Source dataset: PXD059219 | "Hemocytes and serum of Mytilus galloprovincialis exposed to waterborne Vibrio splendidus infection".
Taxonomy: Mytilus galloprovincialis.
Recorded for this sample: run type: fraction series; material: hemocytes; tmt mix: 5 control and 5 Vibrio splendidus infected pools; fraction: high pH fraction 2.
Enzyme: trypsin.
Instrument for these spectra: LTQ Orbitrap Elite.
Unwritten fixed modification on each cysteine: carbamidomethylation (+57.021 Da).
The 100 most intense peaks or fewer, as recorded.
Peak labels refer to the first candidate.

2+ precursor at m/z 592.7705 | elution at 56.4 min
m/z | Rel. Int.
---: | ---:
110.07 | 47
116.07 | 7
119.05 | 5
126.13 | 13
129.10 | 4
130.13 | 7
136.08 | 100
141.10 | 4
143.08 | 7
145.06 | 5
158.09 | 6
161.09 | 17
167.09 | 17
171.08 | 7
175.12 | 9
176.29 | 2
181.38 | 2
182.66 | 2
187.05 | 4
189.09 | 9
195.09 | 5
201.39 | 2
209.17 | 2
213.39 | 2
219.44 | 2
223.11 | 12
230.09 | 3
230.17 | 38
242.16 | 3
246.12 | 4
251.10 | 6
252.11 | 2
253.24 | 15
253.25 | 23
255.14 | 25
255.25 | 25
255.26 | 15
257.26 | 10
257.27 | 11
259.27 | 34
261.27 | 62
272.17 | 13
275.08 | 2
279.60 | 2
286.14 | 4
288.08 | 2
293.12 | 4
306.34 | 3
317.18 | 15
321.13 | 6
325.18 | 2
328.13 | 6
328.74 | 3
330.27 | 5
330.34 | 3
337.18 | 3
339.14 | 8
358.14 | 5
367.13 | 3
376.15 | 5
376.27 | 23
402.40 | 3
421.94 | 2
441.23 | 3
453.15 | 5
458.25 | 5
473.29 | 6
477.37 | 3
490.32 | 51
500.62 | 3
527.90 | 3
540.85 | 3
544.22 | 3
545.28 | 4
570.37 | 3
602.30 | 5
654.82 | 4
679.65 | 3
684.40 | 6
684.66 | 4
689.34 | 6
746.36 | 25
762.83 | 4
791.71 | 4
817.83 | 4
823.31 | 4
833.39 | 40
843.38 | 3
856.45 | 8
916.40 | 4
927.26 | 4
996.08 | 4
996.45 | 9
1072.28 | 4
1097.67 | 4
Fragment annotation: y1 +R at 175.12; y2 +P at 272.17; y3 +W at 458.25; y4 +S at 545.28; y5 +G at 602.30; y6 +S at 689.34; y7 +G at 746.36; y8 +S at 833.39; y9 +Y at 996.45; b2 +TS at 189.09; y1-NH3 at 158.09; y2-NH3 at 255.14; y3-NH3 at 441.23; b2-H2O at 171.08; a2 at 161.09; imm Y at 136.08
Best match: TSYSGSGSWPR - 0.99
PTMs: none | Calculated mass: 1183.5258 Da | Error: +0.5 ppm | Share of listed intensity explained: 30% | Cleavages seen: 9 of 10 | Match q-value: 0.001 | Neutral mass: 1183.526 Da | Order not shown by the fragments: T1-S2